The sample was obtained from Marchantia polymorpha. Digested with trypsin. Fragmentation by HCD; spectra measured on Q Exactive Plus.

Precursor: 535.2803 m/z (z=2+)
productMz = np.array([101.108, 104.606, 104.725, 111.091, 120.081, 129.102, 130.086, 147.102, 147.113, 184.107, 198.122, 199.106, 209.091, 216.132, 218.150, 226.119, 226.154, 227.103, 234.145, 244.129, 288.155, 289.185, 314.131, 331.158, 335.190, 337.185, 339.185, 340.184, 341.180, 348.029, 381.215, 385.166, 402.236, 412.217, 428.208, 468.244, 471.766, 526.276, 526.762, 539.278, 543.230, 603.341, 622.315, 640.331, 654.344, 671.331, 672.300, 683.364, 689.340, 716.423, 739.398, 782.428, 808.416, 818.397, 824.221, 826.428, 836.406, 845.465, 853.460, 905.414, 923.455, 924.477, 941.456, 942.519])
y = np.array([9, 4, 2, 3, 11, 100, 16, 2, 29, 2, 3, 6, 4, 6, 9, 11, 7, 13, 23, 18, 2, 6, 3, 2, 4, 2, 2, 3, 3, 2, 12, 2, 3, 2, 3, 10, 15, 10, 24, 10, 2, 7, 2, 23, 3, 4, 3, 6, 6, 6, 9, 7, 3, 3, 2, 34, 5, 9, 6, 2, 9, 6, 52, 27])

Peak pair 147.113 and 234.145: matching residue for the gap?
The difference is 87.032, which corresponds to serine (S), residue mass 87.032.

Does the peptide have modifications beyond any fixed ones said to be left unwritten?
None.

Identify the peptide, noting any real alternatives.
KDSVTASFSK
Reliability: 0.99

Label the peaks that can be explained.
a1 = 101.108, immonium F = 120.081, y1-H2O = 129.102, y1-NH3 = 130.086, y1 = 147.113, a2 = 216.132, b2-H2O = 226.119, b2-NH3 = 227.103, y2 = 234.145, b2 = 244.129, internal SVT = 288.155, b3-NH3 = 314.131, b3 = 331.158, y3 = 381.215, b4-H2O = 412.217, y4 = 468.244, precursor-H2O^2 = 526.276, precursor-NH3^2 = 526.762, y5 = 539.278, y6-H2O = 622.315, y6 = 640.331, b7-H2O = 671.331, b7 = 689.340, y7 = 739.398, y8-H2O = 808.416, b8-H2O = 818.397, y8 = 826.428, b8 = 836.406, b9 = 923.455, y9 = 941.456